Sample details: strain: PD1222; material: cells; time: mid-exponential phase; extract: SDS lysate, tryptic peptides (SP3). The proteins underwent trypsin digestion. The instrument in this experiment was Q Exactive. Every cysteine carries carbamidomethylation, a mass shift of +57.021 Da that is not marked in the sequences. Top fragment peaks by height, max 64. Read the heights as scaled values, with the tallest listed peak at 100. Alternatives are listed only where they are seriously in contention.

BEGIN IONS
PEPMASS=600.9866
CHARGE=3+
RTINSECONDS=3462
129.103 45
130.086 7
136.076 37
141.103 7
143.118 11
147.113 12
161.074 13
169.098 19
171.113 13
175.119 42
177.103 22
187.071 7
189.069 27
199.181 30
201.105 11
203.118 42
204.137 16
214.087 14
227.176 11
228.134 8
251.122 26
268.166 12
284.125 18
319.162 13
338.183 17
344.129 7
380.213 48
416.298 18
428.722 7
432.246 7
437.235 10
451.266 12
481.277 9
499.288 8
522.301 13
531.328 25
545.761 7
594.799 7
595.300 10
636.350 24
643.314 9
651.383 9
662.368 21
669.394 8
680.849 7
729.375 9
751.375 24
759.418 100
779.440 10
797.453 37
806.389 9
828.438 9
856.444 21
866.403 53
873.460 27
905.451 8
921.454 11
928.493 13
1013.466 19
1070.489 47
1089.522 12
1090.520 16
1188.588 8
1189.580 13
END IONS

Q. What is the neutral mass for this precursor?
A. Take the m/z, subtract 1.00728, multiply what remains by 3, and you get 1799.938 Da.

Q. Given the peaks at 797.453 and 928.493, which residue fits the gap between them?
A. It works out to 131.040, which fits methionine (M) (residue mass 131.040).

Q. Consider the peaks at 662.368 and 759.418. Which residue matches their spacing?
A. The spacing comes out at 97.050. That corresponds to proline (P), residue mass 97.053.

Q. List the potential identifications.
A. EGLKAVAAGMNPMDLKR, probability 99%

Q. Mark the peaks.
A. y6+ (759.418); y6++ (380.213); y1+ (175.119); b9+ (797.453); y7+ (873.460); y4+ (531.328); y5+ (662.368); y7-NH3+ (856.444); y3+ (416.298); b10+ (928.493); b9-H2O+ (779.440); y7++ (437.235); b7-H2O+ (651.383); b5-H2O+ (481.277); b7+ (669.394); b5+ (499.288); y7-NH3++ (428.722); internal-PMD (344.129); b2+ (187.071)

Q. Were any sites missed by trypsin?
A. Total missed: 2 (after K4 and K16).

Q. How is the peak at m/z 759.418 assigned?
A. m/z 759.418 is assigned as y6+, that is, the last 6 residues (PMDLKR), charge 1+.

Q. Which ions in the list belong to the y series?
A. y1, y3, y4, y5, y6 and y7.

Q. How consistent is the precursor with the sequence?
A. The calculated value is m/z 600.9868, and the resulting error is -0.4 ppm.